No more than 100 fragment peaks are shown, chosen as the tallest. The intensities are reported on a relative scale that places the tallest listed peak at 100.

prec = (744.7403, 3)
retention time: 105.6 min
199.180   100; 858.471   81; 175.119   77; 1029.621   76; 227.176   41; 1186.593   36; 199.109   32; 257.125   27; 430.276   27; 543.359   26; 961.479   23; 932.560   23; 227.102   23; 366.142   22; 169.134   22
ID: QGASGFLLKDADPEFLLAAIR (0.90)
Modifications: none
Elemental formula: C102H162N26O30
Calculated mass: 2231.1950 Da
Precursor mass error: +1.8 ppm
Matched intensity: 77%
Backbone bonds with an ion: 6 of 20
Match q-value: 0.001
Precursor neutral mass: 2231.199 Da
Interpreted peaks:
ion	m/z
y1	175.119
internal-PE-CO	199.109
internal-LL-CO	199.180
internal-PE	227.102
internal-LL	227.176
b3	257.125
y4	430.276
y5	543.359
y8	932.560
y9	1029.621
b12-NH3	1186.593

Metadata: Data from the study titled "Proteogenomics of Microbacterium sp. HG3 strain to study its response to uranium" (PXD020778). The sample material stems from Microbacterium sp. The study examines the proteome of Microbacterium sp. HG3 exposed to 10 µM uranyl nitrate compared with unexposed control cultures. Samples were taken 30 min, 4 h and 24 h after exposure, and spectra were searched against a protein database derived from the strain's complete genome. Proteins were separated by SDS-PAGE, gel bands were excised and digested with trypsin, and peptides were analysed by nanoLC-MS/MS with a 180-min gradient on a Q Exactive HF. Recorded for this sample: strain: HG3. The peptides come from proteins digested with trypsin. The instrument used was Q Exactive HF.